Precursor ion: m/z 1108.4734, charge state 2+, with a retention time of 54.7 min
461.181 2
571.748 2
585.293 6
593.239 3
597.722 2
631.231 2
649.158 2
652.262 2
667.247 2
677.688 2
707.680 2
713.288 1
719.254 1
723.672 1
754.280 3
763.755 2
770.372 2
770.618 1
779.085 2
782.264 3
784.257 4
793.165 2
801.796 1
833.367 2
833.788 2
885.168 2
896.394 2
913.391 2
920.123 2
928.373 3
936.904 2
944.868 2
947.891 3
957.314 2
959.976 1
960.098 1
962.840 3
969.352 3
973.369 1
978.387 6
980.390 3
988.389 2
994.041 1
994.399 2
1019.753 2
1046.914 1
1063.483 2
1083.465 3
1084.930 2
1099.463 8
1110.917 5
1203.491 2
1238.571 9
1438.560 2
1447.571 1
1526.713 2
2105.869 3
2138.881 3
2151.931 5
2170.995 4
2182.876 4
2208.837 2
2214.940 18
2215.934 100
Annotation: y5 (585.293), y7 (770.372), y11 (1238.571), b7 (782.264), b9 (978.387), b11 (1203.491), prec-H2O 2+ (1099.463), prec (2215.934)
Sequence: M[Oxidation]EDEGGFPVPQENGQPESPR (confidence 90%)
PTMs: oxidation on M1
Formula: C92H138N26O36S
Calculated monoisotopic mass: 2214.9488 Da
Explained intensity: 50%
Bond coverage: 5 of 19
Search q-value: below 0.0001
Source protein: Protein FAM83H (FAM83H, Q6ZRV2)
Taxon: Homo sapiens
Neutral mass: 2214.932 Da

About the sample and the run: organism=Homo sapiens. Sample conditions: material: esophageal biopsy. The digest was prepared with trypsin. The mass spectrometer used for acquisition was timsTOF Pro 2.